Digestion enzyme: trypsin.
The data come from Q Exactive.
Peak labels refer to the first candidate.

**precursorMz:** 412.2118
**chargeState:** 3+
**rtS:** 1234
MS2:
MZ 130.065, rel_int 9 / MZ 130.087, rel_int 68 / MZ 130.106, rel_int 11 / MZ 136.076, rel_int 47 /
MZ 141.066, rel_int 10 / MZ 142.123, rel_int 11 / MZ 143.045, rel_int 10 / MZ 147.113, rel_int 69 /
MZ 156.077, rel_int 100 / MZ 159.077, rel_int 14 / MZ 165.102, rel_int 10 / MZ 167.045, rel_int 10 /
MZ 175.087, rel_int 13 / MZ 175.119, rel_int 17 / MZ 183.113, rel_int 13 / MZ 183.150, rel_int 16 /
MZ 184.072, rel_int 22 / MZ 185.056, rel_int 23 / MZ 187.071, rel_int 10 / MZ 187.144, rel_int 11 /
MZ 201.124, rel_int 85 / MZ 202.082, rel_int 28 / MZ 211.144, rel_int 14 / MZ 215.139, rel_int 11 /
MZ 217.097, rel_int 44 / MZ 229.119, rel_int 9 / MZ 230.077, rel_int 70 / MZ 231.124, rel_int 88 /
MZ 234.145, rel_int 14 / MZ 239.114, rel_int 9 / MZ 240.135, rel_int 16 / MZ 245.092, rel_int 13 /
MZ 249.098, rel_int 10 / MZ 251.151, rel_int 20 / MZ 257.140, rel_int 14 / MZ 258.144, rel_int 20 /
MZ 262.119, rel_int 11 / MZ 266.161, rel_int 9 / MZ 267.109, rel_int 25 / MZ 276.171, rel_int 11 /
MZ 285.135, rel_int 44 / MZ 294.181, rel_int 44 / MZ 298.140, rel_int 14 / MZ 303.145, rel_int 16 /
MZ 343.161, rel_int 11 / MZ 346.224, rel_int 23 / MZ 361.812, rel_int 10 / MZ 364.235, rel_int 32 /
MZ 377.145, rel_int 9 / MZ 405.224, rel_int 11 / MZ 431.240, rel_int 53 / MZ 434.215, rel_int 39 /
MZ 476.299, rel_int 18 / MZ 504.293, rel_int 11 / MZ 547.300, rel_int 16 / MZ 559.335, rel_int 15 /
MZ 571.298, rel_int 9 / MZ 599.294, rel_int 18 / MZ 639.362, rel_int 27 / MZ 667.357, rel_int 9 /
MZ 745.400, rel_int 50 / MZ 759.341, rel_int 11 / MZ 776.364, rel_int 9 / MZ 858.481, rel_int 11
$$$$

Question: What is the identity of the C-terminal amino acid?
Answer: Lysine, symbol K.

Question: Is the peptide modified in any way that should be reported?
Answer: None to report.

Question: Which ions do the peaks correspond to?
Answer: y1 at 147.11, y2 at 294.18, y3 at 431.24, y4 at 559.34, y6 at 745.40, y7 at 858.48, b2 at 262.12, b3 at 377.15, y1-17 at 130.09, y2-18 at 276.17, b2-17 at 245.09, internal-NDL at 343.16

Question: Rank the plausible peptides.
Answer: FNDLGEKHFK
ID confidence: 99%

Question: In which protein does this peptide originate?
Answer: Albumin (ALB, P35747), residues 35 to 44.